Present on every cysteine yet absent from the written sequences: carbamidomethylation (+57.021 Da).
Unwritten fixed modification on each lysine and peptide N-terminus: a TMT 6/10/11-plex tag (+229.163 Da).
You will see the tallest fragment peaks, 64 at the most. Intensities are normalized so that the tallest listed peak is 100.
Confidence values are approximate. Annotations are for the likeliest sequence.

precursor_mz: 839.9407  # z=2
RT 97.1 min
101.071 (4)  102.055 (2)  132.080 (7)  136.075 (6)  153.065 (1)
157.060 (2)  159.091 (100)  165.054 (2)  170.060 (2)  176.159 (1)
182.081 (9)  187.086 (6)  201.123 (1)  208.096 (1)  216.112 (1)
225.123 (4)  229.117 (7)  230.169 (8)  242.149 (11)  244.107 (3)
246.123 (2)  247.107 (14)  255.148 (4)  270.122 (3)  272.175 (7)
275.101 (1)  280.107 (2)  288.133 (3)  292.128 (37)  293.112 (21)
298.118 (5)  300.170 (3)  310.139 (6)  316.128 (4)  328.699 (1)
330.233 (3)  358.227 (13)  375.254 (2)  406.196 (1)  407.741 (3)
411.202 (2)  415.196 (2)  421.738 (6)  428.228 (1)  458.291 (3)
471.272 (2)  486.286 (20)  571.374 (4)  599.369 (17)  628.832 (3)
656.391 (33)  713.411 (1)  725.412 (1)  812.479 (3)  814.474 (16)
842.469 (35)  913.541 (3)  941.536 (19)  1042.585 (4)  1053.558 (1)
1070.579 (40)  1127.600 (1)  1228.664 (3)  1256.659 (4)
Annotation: {"Q immonium": 101.071, "E immonium": 102.055, "Y immonium": 136.075, "W immonium": 159.091, "y1": 182.081, "VE-CO internal": 201.123, "GW-CO internal": 216.112, "VE internal": 229.117, "tag ion": 230.169, "QL internal": 242.149, "GW internal": 244.107, "WL-CO internal": 272.175, "EW-CO internal": 288.133, "y2-H2O": 292.128, "y2-NH3": 293.112, "EW-H2O internal": 298.118, "WL internal": 300.170, "y2": 310.139, "EW internal": 316.128, "a1": 330.233, "b1": 358.227, "y3-NH3": 406.196, "WVE internal": 415.196, "WLQ internal": 428.228, "a2": 458.291, "b2": 486.286, "a3": 571.374, "b3": 599.369, "b4": 656.391, "a5": 814.474, "b5": 842.469, "a6": 913.541, "b6": 941.536, "a7": 1042.585, "b7-NH3": 1053.558, "b7": 1070.579, "a8": 1228.664, "b8": 1256.659}
Candidate: QQLGWVEWLQY (firm, 99%)
Modified residues: only the fixed ones
Monoisotopic mass: 1677.8718 Da
Share of listed intensity explained: 86%
Bonds covered: 10 of 10

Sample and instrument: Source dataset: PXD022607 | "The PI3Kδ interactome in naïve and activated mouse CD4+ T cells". Species sampled: Mus musculus. Sample details: material: CD4+ T cell blasts; extract: streptavidin affinity purification; mixed: p110δ-AviTag vs control pull-down, unstimulated vs TCR-stimulated. The proteins underwent trypsin digestion. Acquisition: HCD on Q Exactive Plus.